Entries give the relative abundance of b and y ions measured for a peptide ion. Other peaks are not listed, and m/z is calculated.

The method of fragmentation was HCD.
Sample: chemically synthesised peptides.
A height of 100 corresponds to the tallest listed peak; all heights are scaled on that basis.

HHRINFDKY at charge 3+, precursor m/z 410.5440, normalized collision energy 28
138.0662|4 "b2^2+"
182.0812|53 "y1"
216.1167|4 "b3^2+"
275.1251|11 "b2"
310.1761|11 "y2"
329.6802|11 "b5^2+"
403.2144|10 "b6^2+"
425.2031|2 "y3"
431.2262|3 "b3"
460.7279|100 "b7^2+"
478.2534|8 "y7^2+"
524.7754|57 "b8^2+"
544.3103|2 "b4"
546.7829|60 "y8^2+"
572.2715|2 "y4"
658.3532|4 "b5"
686.3144|1 "y5"
805.4216|2 "b6"
920.4485|12 "b7"

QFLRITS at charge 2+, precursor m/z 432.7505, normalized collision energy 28
106.0499|28 "y1"
207.0975|20 "y2"
273.1634|4 "b4^2+"
276.1343|24 "b2"
320.1816|2 "y3"
329.7054|3 "b5^2+"
368.7213|93 "y6^2+"
380.2292|14 "b6^2+"
389.2183|2 "b3"
476.2827|60 "y4"
545.3195|19 "b4"
589.3668|98 "y5"
658.4035|23 "b5"
736.4352|100 "y6"
759.4512|23 "b6"

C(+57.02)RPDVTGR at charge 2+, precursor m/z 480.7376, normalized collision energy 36
175.1190|100 "y1"
232.1404|29 "y2"
265.1130|5 "b4^2+"
314.6472|4 "b5^2+"
333.1881|51 "y3"
365.1711|8 "b6^2+"
432.2565|50 "y4"
628.2872|60 "b5"
729.3348|30 "b6"
786.3563|32 "b7"

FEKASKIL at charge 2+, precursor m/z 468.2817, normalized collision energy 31
132.1019|63 "y1"
245.1860|33 "y2"
277.1183|67 "b2"
330.2262|39 "y6^2+"
346.1923|24 "b6^2+"
373.2809|12 "y3"
394.7475|12 "y7^2+"
402.7343|73 "b7^2+"
405.2133|15 "b3"
460.3130|21 "y4"
476.2504|55 "b4"
531.3501|41 "y5"
563.2824|43 "b5"
659.4450|100 "y6"
691.3774|78 "b6"
788.4876|23 "y7"
804.4614|23 "b7"

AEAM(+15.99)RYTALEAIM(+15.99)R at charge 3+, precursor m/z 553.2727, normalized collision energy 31
175.1190|27 "y1"
201.0870|58 "b2"
218.1228|3 "y3^2+"
253.6414|3 "y4^2+"
272.1241|5 "b3"
288.1339|3 "b5^2+"
318.1627|3 "y5^2+"
322.1544|16 "y2"
369.6656|4 "b6^2+"
374.7047|7 "y6^2+"
420.1895|16 "b7^2+"
435.2384|25 "y3"
455.7080|17 "b8^2+"
506.2755|79 "y4"
512.2501|4 "b9^2+"
575.2606|5 "b5"
612.2899|4 "b11^2+"
620.3293|4 "y10^2+"
635.3181|100 "y5"
693.8470|9 "y11^2+"
729.3656|98 "y12^2+"
738.3239|6 "b6"
748.4022|39 "y6"
793.8869|11 "y13^2+"
819.4393|27 "y7"
839.3716|20 "b7"
910.4088|65 "b8"
920.4870|3 "y8"
1023.4928|19 "b9"

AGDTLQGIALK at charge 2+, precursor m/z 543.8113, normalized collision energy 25
129.0659|30 "b2"
147.1128|42 "y1"
244.0928|51 "b3"
260.1969|27 "y2"
315.2027|1 "y6^2+"
331.2340|80 "y3"
345.1405|54 "b4"
371.7447|7 "y7^2+"
422.2686|11 "y8^2+"
444.3181|9 "y4"
458.2245|39 "b5"
479.7820|13 "y9^2+"
501.3395|100 "y5"
508.2928|7 "y10^2+"
586.2831|14 "b6"
629.3981|99 "y6"
643.3046|4 "b7"
742.4822|51 "y7"
756.3887|9 "b8"
827.4258|6 "b9"
843.5298|27 "y8"
940.5098|5 "b10"
958.5568|16 "y9"
1015.5782|9 "y10"

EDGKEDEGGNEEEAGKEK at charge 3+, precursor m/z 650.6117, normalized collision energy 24
147.1128|19 "y1"
245.0768|24 "b2"
266.6581|3 "y5^2+"
276.1554|23 "y2"
302.0983|6 "b3"
331.1794|11 "y6^2+"
395.7007|29 "y7^2+"
404.2504|5 "y3"
430.1932|8 "b4"
460.2220|21 "y8^2+"
461.2718|45 "y4"
516.1993|11 "b10^2+"
517.2435|32 "y9^2+"
532.3090|60 "y5"
545.7542|18 "y10^2+"
559.2358|8 "b5"
574.2650|58 "y11^2+"
580.7205|50 "b11^2+"
638.7862|61 "y12^2+"
661.3515|100 "y6"
674.2628|24 "b6"
696.2997|35 "y13^2+"
709.7631|16 "b13^2+"
745.2817|6 "b14^2+"
760.8210|69 "y14^2+"
773.7924|3 "b15^2+"
790.3941|87 "y7"
803.3054|18 "b7"
824.8685|11 "y15^2+"
837.8399|6 "b16^2+"
853.3792|71 "y16^2+"
860.3268|6 "b8"
902.3612|37 "b17^2+"
910.8927|13 "y17^2+"
917.3483|18 "b9"
919.4367|21 "y8"
1031.3912|16 "b10"
1033.4796|3 "y9"
1160.4338|10 "b11"
1289.4764|5 "b12"